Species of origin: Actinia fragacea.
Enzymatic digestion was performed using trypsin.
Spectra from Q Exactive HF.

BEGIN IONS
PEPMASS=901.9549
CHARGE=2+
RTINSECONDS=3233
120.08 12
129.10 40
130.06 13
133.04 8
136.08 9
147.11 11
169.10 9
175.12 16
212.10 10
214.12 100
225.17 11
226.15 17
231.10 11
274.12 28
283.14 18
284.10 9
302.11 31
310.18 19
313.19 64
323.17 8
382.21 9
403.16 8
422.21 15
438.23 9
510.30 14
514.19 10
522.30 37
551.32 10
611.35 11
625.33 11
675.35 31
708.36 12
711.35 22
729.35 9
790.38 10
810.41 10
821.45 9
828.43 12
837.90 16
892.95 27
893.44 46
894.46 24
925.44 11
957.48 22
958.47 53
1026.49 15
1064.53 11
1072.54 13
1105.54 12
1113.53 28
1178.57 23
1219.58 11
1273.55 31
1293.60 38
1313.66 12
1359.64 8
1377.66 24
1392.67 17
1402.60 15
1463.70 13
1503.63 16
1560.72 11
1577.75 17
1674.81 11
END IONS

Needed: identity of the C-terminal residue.
Arginine, i.e. R.

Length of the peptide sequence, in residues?
Its length is 16 residues.

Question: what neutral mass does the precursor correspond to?
Applying (m/z − 1.00728) × 2 yields 1801.895 Da.

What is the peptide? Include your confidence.
KPNAVDNNELADFLSR
How sure: 99%

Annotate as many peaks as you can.
y1: 175.12
y4: 522.30
y6: 708.36
y7: 821.45
y9: 1064.53
y10: 1178.57
y11: 1293.60
y12: 1392.67
y13: 1463.70
y14: 1577.75
y15: 1674.81
y15^2: 837.90
b2: 226.15
b5: 510.30
b6: 625.33
y14-NH3: 1560.72
b3-NH3: 323.17
p-H2O^2: 892.95
p-NH3^2: 893.44
internal PNA: 283.14
internal PNAV: 382.21
imm(F): 120.08

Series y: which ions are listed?
y1, y4, y6, y7, y9, y10, y11, y12, y13, y14 and y15.

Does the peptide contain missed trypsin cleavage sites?
None.

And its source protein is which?
Multiple C2 and transmembrane domain-containing protein 1-like isoform X1 (LOC116295532, A0A6P8HV89, Actinia tenebrosa), residues 745 to 760.

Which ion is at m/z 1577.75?
The signal at m/z 1577.75 is annotated y14: the last 14 residues (NAVDNNELADFLSR), charge 1+.